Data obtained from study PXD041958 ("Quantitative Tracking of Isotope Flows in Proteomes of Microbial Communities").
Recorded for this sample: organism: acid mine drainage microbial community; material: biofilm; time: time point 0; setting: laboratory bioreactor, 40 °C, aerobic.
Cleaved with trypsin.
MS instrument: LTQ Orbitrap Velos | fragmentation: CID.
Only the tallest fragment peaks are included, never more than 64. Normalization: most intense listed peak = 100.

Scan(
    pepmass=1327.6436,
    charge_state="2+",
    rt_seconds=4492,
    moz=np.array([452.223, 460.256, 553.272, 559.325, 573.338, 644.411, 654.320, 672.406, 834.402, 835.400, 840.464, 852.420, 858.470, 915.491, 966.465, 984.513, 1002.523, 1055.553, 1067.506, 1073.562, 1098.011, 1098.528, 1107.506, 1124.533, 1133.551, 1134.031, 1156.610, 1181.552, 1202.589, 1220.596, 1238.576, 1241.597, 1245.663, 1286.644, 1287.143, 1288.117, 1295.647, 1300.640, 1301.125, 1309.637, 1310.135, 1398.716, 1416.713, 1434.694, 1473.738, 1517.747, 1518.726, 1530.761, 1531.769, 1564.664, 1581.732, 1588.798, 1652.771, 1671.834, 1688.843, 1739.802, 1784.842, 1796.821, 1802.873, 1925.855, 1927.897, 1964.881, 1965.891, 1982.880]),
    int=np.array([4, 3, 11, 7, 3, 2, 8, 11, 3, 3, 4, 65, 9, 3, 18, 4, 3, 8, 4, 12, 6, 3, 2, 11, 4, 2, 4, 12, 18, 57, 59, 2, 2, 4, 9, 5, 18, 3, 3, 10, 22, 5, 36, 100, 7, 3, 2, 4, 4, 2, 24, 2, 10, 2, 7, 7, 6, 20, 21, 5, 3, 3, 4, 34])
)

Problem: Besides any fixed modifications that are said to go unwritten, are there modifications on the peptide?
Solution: Yes, it carries oxidation on M13.

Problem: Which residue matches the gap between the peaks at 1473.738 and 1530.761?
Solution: The gap equals 57.023 and corresponds to glycine (G), which has a residue mass of 57.021.

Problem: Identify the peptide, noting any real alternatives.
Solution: {"IGAFALVGEGSAM[Oxidation]PVGGGTNPTTTYNR": "99%"}

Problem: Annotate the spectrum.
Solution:
* 1434.694 = y14
* 852.420 = y7
* 1238.576 = y12
* 1220.596 = b13
* 1416.713 = b15
* 1982.880 = y20
* 1581.732 = y15
* 1802.873 = b20
* 1796.821 = y18
* 1295.647 = precursor-CH4SO 2+
* 966.465 = y8
* 1202.589 = b13-H2O
* 1181.552 = y11
* 1073.562 = b12
* 672.406 = b7
* 1124.533 = y10
* 553.272 = y4
* 1652.771 = y16
* 858.470 = b9
* 1055.553 = b12-H2O
* 654.320 = y5
* 1739.802 = y17
* 1688.843 = b19
* 1473.738 = b16
* 1398.716 = b15-H2O
* 1925.855 = y19
* 1531.769 = b17 isotope
* 840.464 = b9-H2O
* 1965.891 = y20-H2O isotope
* 1067.506 = y9
* 452.223 = y3
* 984.513 = b11-H2O
* 1530.761 = b17
* 460.256 = b5
* 915.491 = b10
* 835.400 = y7-NH3
* 1002.523 = b11
* 573.338 = b6
* 1964.881 = y20-H2O
* 834.402 = y7-H2O
* 1107.506 = y10-NH3
* 644.411 = a7